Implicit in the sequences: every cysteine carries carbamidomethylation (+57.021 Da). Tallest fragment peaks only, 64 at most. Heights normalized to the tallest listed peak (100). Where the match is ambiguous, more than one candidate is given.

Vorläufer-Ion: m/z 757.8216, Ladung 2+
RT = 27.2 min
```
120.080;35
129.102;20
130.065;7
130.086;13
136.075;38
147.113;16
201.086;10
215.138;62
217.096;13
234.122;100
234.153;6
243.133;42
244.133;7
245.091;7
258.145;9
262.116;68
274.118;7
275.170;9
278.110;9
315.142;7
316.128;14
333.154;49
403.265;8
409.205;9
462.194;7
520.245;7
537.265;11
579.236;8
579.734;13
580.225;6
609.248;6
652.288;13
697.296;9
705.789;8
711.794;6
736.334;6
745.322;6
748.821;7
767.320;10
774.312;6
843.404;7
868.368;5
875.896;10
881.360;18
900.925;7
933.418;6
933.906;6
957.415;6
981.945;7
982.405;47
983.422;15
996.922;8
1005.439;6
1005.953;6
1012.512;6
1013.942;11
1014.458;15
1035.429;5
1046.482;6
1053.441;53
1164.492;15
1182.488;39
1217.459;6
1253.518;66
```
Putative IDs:
  NFAEATNDDQFDK (confident, 99%)
PTMs: none
Formula: C64H91N17O26
Precursor mass error: -2.3 ppm
Share of listed intensity explained: 61%
Species: Caenorhabditis elegans
Neutral mass: 1513.629 Da
Residues whose order the peaks leave open: N1-F2
Peak assignments:
```
120.080;35 imm. F
129.102;20 y1-18
130.065;7 none
130.086;13 y1-17
136.075;38 none
147.113;16 y1
201.086;10 internal AE
215.138;62 none
217.096;13 none
234.122;100 a2
234.153;6 none
243.133;42 none
244.133;7 y2-18
245.091;7 b2-17
258.145;9 none
262.116;68 b2
274.118;7 none
275.170;9 none
278.110;9 none
315.142;7 b3-18
316.128;14 b3-17
333.154;49 b3
403.265;8 none
409.205;9 y3
462.194;7 b4
520.245;7 y4-17
537.265;11 y4
579.236;8 none
579.734;13 none
580.225;6 none
609.248;6 none
652.288;13 y5
697.296;9 none
705.789;8 none
711.794;6 none
736.334;6 none
745.322;6 none
748.821;7 precursor-18^2
767.320;10 y6
774.312;6 none
843.404;7 none
868.368;5 none
875.896;10 none
881.360;18 y7
900.925;7 none
933.418;6 none
933.906;6 none
957.415;6 none
981.945;7 none
982.405;47 y8
983.422;15 none
996.922;8 none
1005.439;6 none
1005.953;6 none
1012.512;6 none
1013.942;11 none
1014.458;15 none
1035.429;5 y9-18
1046.482;6 none
1053.441;53 y9
1164.492;15 y10-18
1182.488;39 y10
1217.459;6 none
1253.518;66 b11
```

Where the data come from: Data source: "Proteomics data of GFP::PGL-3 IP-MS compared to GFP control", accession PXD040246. The sample derives from Caenorhabditis elegans. Sample details: material: embryos; treatment: heat stress (26 °C); extract: GFP-Trap immunoprecipitation. The protease used was trypsin. Fragment spectra were generated by HCD and measured on Orbitrap Exploris 480.